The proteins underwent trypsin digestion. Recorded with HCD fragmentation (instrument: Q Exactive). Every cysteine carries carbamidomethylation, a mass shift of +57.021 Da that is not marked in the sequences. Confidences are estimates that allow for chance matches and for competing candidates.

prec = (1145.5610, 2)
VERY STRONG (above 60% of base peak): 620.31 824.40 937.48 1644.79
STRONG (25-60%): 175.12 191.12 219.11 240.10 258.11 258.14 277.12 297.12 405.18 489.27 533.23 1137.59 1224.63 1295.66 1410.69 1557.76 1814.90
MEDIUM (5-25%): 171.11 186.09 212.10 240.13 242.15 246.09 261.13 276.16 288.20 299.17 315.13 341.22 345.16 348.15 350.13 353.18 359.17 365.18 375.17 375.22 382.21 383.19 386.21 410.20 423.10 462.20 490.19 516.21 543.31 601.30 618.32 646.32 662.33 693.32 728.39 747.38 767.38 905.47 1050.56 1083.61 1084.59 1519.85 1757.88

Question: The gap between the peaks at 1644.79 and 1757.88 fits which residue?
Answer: Gap of 113.09 observed, consistent with residue mass 113.08 for leucine or isoleucine (L/I).

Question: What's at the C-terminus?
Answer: K (lysine).

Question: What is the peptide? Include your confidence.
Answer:
* AFEQGISFDASSILGFMNVEK - 99%

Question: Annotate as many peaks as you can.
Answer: 171.11 [internal-GI]; 186.09 [internal-QG]; 191.12 [a2]; 219.11 [b2]; 240.10 [internal-EQ-H2O]; 246.09 [internal-MN]; 258.11 [internal-EQ]; 258.14 [y2-H2O]; 276.16 [y2]; 277.12 [internal-FE]; 297.12 [internal-EQG-H2O]; 299.17 [internal-QGI]; 315.13 [internal-EQG]; 345.16 [internal-MNV]; 348.15 [b3]; 350.13 [internal-SFD]; 375.22 [y3]; 405.18 [internal-FEQ]; 462.20 [internal-FEQG]; 489.27 [y4]; 516.21 [b5-NH3]; 533.23 [b5]; 618.32 [a6]; 620.31 [y5]; 646.32 [b6]; 767.38 [y6]; 824.40 [y7]; 937.48 [y8]; 1050.56 [y9]; 1137.59 [y10]; 1224.63 [y11]; 1295.66 [y12]; 1410.69 [y13]; 1557.76 [y14]; 1644.79 [y15]; 1757.88 [y16]; 1814.90 [y17]

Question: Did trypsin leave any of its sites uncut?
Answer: Zero missed sites.